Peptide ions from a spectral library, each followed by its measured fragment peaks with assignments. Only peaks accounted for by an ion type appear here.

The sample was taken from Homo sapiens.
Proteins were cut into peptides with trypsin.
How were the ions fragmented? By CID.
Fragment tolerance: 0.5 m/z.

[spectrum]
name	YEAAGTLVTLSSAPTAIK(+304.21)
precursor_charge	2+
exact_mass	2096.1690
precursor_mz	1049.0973
Product m/z | Abund | ion
---: | ---: | ---:
451.40 | 191 | y1
564.45 | 99 | y2
635.50 | 55 | y3
787.47 | 85 | b8-H2O
833.68 | 999 | y5
834.66 | 608 | y5 13C
904.76 | 270 | y6
905.74 | 201 | y6 13C
991.73 | 242 | y7
992.80 | 193 | y7 13C
1001.62 | 135 | b10-H2O
1019.70 | 76 | b10
1078.79 | 348 | y8
1088.72 | 58 | b11-H2O
1089.68 | 63 | b11-NH3
1175.74 | 63 | b12-H2O
1176.82 | 57 | b12-H2O 13C
1191.90 | 112 | y9
1246.79 | 162 | b13-H2O
1264.76 | 97 | b13
1292.94 | 162 | y10
1392.01 | 56 | y11
ID confidence: 99%

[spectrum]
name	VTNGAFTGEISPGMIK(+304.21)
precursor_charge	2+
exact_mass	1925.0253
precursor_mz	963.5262
Product m/z | Abund | ion
---: | ---: | ---:
451.44 | 229 | y1
452.49 | 54 | y1 13C
564.52 | 131 | y2
565.47 | 63 | y2 13C
573.36 | 36 | b6-NH3
674.42 | 44 | b7-NH3
695.54 | 37 | y3
742.53 | 44 | y11 2+
752.60 | 55 | y4
849.67 | 999 | y5
859.50 | 65 | b9-H2O
860.51 | 138 | b9-NH3
861.55 | 39 | b9-NH3 13C
877.55 | 95 | b9
936.68 | 769 | y6
972.58 | 62 | b10-H2O
973.58 | 148 | b10-NH3
974.53 | 107 | b10-NH3 13C
990.59 | 116 | b10
1049.79 | 284 | y7
1059.61 | 173 | b11-H2O
1060.65 | 266 | b11-NH3
1061.61 | 103 | b11-NH3 13C
1077.66 | 180 | b11
1178.80 | 50 | y8
1235.87 | 160 | y9
1336.94 | 93 | y10
1362.84 | 41 | b14
1458.93 | 42 | b15-NH3
1459.93 | 37 | b15-NH3 13C
1475.92 | 41 | b15
ID confidence: 99%